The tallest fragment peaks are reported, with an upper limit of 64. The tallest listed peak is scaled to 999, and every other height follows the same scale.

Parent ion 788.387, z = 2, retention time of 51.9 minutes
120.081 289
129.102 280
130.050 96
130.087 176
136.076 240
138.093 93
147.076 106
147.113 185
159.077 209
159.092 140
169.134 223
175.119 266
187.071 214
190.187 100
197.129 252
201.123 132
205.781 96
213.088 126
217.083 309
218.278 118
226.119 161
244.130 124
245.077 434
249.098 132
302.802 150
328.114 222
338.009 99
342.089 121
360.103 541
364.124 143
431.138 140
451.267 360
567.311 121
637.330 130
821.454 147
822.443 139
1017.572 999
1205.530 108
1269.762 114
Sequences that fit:
1) DEDAQPVALADIYR, probability 0.99
Mods: none | Share of listed intensity explained: 61% | Bond coverage: 8 of 13 | Neutral mass: 1574.759 Da | Cleavage: one end was not made by the enzyme
Fragment matches:
136.08 → Y immonium
159.08 → DA-CO internal
169.13 → PV-CO internal
175.12 → y1
187.07 → DA internal
197.13 → PV internal
217.08 → a2
226.12 → QP internal
245.08 → b2
342.09 → b3-H2O
360.10 → b3
431.14 → b4
451.27 → y3
567.31 → PVALAD internal
637.33 → y5
821.45 → y7
1017.57 → y9

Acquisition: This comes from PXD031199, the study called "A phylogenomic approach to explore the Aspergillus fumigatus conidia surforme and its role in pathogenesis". Sample conditions: material: conidial surface peptides (trypsin shaving); medium: potato dextrose agar. Digestion enzyme: trypsin. Acquisition was done on Q Exactive HF.